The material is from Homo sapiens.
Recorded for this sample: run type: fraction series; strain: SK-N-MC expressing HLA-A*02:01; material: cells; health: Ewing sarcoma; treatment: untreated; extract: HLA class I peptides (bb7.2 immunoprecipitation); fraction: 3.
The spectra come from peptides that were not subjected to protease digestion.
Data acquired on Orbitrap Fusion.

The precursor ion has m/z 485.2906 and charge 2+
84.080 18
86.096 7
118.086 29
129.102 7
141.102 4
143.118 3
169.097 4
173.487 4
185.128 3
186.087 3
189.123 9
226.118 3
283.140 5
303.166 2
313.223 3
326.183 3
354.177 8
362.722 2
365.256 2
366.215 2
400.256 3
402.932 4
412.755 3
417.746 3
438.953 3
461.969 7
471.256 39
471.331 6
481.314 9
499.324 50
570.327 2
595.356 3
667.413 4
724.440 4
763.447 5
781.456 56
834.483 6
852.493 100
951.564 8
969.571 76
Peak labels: 118.086 y(1) +V, 189.123 y(2) +A, 303.166 y(4) +GG, 471.256 y(6) +PA, 570.327 y(7) +V, 313.223 b(3) +KLA, 400.256 b(4) +S, 499.324 b(5) +V, 667.413 b(7) +PA, 724.440 b(8) +G, 362.722 b(8)^2, 781.456 b(9) +G, 852.493 b(10) +A, 481.314 b(5)-18, 763.447 b(9)-18, 834.483 b(10)-18, 417.746 b(10)-18^2, 471.331 a(5), 969.571 precursor, 141.102 internal PA-28, 169.097 internal PA, 185.128 internal LA, 186.087 internal AGG, 226.118 internal PAG, 283.140 internal PAGG, 354.177 internal PAGGA, 84.080 immonium K-17, 86.096 immonium L/I
Proposed peptide: KLASVPAGGAV (0.99)
Calculated monoisotopic mass: 968.5655 Da
Precursor error: +1.2 ppm
Share of listed intensity explained: 91%
Cleavages seen: 7 of 10
Observed mass: 968.567 Da